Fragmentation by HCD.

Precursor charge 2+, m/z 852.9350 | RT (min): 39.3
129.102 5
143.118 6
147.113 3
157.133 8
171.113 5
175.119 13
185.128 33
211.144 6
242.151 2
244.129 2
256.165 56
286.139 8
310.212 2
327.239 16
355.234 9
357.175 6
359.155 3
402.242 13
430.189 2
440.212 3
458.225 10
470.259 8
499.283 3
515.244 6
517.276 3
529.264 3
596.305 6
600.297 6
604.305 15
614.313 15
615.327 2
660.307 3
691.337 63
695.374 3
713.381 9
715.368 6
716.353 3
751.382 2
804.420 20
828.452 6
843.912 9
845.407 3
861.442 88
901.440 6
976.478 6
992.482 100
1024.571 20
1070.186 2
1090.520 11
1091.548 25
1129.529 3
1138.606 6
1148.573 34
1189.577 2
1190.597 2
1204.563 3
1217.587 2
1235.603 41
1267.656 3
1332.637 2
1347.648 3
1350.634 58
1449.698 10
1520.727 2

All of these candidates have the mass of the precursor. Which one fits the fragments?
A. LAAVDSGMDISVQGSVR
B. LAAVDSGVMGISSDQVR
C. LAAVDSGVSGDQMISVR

Which one? B, LAAVDSGVMGISSDQVR.

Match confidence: almost certain, 99%
Annotated peaks: [(143.118, "int(AV-28)"), (157.133, "a2"), (171.113, "int(AV)"), (175.119, "y1"), (185.128, "b2"), (242.151, "int(AAV)"), (244.129, "int(SGV)"), (256.165, "b3"), (286.139, "int(AVD)"), (327.239, "a4"), (355.234, "b4"), (357.175, "int(AAVD)"), (359.155, "int(VDSG)"), (402.242, "y3"), (470.259, "b5"), (517.276, "y4"), (596.305, "b7-18"), (604.305, "y5"), (614.313, "b7"), (691.337, "y6"), (695.374, "b8-18"), (713.381, "b8"), (716.353, "y14-18^2"), (804.420, "y7"), (861.442, "y8"), (901.440, "b10"), (992.482, "y9"), (1091.548, "y10"), (1148.573, "y11"), (1217.587, "y12-18"), (1235.603, "y12"), (1350.634, "y13"), (1449.698, "y14"), (1520.727, "y15")]